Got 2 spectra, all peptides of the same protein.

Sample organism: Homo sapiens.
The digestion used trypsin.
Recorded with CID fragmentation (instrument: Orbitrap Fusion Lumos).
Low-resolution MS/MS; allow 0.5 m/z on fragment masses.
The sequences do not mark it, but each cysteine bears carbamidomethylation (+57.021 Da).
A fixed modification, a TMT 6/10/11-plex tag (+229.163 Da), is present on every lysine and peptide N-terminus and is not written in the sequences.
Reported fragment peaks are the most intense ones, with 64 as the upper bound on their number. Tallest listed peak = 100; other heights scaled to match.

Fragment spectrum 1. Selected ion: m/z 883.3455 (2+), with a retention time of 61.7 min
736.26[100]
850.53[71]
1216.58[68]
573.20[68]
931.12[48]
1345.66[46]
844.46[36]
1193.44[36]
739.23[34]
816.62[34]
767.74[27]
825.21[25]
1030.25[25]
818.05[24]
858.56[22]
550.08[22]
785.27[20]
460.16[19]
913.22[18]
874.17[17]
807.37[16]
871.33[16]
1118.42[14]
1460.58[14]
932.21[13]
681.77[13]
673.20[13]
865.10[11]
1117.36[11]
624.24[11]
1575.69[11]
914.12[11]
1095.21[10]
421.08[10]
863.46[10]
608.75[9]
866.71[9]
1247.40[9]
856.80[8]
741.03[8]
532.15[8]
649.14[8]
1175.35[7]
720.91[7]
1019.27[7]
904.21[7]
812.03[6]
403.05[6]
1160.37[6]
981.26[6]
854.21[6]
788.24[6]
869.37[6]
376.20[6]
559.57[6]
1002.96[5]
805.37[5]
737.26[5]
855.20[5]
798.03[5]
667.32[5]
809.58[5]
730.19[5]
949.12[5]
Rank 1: DDIYVS(+79.97)DVEDDGD 0.99
Matched peaks:
421.08 → y4
550.08 → y5
649.14 → y6
931.12 → y8
1030.25 → y9
1193.44 → y10
460.16 → b2
573.20 → b3
736.26 → b4
1117.36 → b7
1216.58 → b8
1345.66 → b9
1460.58 → b10
1575.69 → b11
403.05 → y4-H2O
532.15 → y5-H2O
913.22 → y8-H2O
1095.21 → y10-H3PO4
1175.35 → y10-H2O
1118.42 → b8-H3PO4
1247.40 → b9-H3PO4
807.37 → a5
874.17 → precursor-H2O++
737.26 → b4 iso1
914.12 → y8-H2O iso1

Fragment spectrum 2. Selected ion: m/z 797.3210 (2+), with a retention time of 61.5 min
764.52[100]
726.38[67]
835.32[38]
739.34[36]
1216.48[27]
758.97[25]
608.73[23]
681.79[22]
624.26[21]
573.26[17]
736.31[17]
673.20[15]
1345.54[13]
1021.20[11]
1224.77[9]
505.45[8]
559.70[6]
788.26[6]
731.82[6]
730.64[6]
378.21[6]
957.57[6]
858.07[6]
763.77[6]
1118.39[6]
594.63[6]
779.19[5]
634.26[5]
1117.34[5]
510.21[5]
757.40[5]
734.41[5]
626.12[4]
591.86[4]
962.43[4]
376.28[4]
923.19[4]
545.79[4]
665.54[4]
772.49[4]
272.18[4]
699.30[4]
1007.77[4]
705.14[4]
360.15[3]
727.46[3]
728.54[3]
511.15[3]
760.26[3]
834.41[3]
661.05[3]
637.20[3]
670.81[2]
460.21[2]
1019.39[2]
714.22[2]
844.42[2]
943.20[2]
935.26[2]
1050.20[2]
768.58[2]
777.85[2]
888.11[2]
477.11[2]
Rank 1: DDIYVS(+79.97)DVEDD 0.99
Matched peaks:
378.21 → y3
477.11 → y4
758.97 → y6
1021.20 → y8
460.21 → b2
573.26 → b3
736.31 → b4
835.32 → b5
1117.34 → b7
1216.48 → b8
1345.54 → b9
360.15 → y3-H2O
661.05 → y6-H3PO4
760.26 → y7-H3PO4
923.19 → y8-H3PO4
1019.39 → b7-H3PO4
1118.39 → b8-H3PO4

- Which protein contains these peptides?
  pre-rRNA 2'-O-ribose RNA methyltransferase FTSJ3 (FTSJ3, Q8IY81).

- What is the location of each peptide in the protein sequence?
  DDIYVSDVEDD (453-463), DDIYVSDVEDDGD (453-465).

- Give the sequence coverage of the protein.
  13 of its 847 residues (2%).